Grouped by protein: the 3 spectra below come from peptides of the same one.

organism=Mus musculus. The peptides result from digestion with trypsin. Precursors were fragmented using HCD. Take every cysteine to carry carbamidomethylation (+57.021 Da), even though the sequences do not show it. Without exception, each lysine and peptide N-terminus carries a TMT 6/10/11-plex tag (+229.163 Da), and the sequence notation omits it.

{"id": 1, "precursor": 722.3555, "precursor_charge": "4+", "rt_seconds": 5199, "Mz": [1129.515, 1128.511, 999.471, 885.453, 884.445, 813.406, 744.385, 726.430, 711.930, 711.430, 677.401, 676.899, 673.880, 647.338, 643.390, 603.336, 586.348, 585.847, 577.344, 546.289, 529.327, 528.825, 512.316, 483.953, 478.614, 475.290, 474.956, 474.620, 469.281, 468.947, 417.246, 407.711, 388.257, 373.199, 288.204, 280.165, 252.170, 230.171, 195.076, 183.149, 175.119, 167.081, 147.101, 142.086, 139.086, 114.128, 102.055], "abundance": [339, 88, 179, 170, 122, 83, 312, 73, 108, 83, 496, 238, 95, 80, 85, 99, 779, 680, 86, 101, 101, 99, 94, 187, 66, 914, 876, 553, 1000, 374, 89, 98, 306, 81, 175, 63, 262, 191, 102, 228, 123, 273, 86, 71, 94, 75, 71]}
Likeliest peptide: SKTPPSNLS(ph)PIEDAS(ph)PTEELR (very strong, 98%)
Ions assigned: 586.348 = b7++ 13C, 585.847 = b7++, 744.385 = y6, 388.257 = b3++, 676.899 = b9-H3PO4++, 230.171 = whole tag, 999.471 = y9-H3PO4, 288.204 = y2, 175.119 = y1, 884.445 = y8-H3PO4, 529.327 = b6++ 13C, 546.289 = y4, 528.825 = b6++, 417.246 = y3, 1128.511 = y10-H3PO4, 813.406 = y7-H3PO4, 647.338 = y5, 102.055 = E immonium

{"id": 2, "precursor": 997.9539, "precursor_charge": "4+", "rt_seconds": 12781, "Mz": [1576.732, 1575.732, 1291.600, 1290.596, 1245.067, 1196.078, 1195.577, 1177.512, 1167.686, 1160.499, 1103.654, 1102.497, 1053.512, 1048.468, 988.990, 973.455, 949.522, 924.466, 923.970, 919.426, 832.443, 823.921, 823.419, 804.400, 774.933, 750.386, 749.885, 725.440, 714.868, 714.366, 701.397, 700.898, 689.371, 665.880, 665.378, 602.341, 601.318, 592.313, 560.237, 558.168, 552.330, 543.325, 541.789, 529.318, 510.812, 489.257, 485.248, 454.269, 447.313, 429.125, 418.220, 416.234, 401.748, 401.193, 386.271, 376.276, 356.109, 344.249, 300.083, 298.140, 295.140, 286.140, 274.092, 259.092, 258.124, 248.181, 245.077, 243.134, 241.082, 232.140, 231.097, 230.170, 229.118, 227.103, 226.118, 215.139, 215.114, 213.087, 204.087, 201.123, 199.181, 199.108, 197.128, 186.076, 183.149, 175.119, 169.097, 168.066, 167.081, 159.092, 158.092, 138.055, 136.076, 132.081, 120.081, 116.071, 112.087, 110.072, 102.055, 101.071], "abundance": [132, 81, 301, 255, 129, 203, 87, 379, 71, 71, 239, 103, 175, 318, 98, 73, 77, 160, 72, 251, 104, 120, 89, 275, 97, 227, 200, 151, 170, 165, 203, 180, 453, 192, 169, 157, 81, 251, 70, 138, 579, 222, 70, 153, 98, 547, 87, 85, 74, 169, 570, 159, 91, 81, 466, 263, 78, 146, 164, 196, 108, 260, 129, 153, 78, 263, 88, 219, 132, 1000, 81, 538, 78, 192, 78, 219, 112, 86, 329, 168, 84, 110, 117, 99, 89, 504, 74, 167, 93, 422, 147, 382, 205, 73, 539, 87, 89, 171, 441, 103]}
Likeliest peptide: RPHSLSIT(ph)PEAFDS(ph)DEELGDILEEDDSLAWGR (strong, 90%); RPHS(ph)LSITPEAFDS(ph)DEELGDILEEDDSLAWGR (very weak, 5%)
Too few site-determining ions to place the modification firmly.
Ions assigned (first sequence): 232.140 = y2, 552.330 = b8-H3PO4++, 418.220 = y3, 489.257 = y4, 120.081 = F immonium, 230.170 = whole tag, 175.119 = y1, 386.271 = b1, 689.371 = y6, 102.055 = E immonium, 159.092 = W immonium, 1177.512 = y10, 1048.468 = y9, 1291.600 = y11 13C, 804.400 = y7, 286.140 = int LGD, 1290.596 = y11, 919.426 = y8, 592.313 = b8-H2O++, 1103.654 = b8-H3PO4, 750.386 = b11++ 13C, 215.139 = int EL-CO, 243.134 = int EL, 701.397 = b11-H3PO4++ 13C, 749.885 = b11++, 298.140 = int PEA, 665.880 = b10-H3PO4++ 13C, 227.103 = int PE, 700.898 = b11-H3PO4++, 110.072 = H immonium, 714.868 = b10++ 13C, 665.378 = b10-H3PO4++, 201.123 = int SL, 714.366 = b10++, 602.341 = y5, 259.092 = int EE, 158.092 = y1-NH3, 241.082 = int EE-H2O, 1576.732 = y14 13C, 823.921 = b12++ 13C, 215.114 = y2-NH3, 199.108 = int PE-CO, 510.812 = b7++, 401.748 = b5-H2O++, 823.419 = b12++, 112.087 = R-NH3 immonium, 245.077 = int DE, 454.269 = b6++, 401.193 = y3-NH3, 231.097 = int EE-CO, 1575.732 = y14, 601.318 = b8++, 229.118 = int DI, 258.124 = int AW, 973.455 = precursor-H3PO4++++, 560.237 = int PEAFD

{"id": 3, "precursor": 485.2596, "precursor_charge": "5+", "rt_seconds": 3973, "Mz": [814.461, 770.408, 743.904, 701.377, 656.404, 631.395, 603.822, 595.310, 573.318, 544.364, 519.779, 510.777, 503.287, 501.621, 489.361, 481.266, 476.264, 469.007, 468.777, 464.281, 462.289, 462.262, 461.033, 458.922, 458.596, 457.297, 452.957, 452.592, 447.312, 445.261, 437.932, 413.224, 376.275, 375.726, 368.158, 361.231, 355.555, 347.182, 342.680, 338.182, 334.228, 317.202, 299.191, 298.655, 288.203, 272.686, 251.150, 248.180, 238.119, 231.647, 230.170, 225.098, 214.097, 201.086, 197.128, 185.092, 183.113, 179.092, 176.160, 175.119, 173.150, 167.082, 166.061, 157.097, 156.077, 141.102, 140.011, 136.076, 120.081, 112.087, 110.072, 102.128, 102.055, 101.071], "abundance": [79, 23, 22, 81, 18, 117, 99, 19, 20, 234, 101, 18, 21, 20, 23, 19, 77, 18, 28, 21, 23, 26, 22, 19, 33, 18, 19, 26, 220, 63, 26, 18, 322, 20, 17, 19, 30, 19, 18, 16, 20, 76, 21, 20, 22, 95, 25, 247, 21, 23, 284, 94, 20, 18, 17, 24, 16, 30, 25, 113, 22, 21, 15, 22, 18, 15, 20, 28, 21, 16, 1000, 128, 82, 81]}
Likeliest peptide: SQQQLHSPALS(ph)PAHSPAK (strong, 95%)
Ions assigned: 110.072 = H immonium, 376.275 = y1, 230.170 = whole tag, 544.364 = y3, 447.312 = y2, 631.395 = y4, 519.779 = b7++, 603.822 = b9++, 272.686 = y3++, 225.098 = int HS, 701.377 = b4, 101.071 = Q immonium, 814.461 = b5, 476.264 = b6++, 317.202 = b1, 445.261 = b2, 468.777 = y7++, 251.150 = int LH, 185.092 = int SP, 157.097 = int SP-CO, 167.082 = int SP-H2O, 503.287 = y8-H3PO4++, 375.726 = y5-H2O++, 573.318 = b3, 595.310 = b9-NH3++, 510.777 = b7-H2O++, 338.182 = int LHS

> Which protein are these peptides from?
Protein bassoon (Bsn, O88737).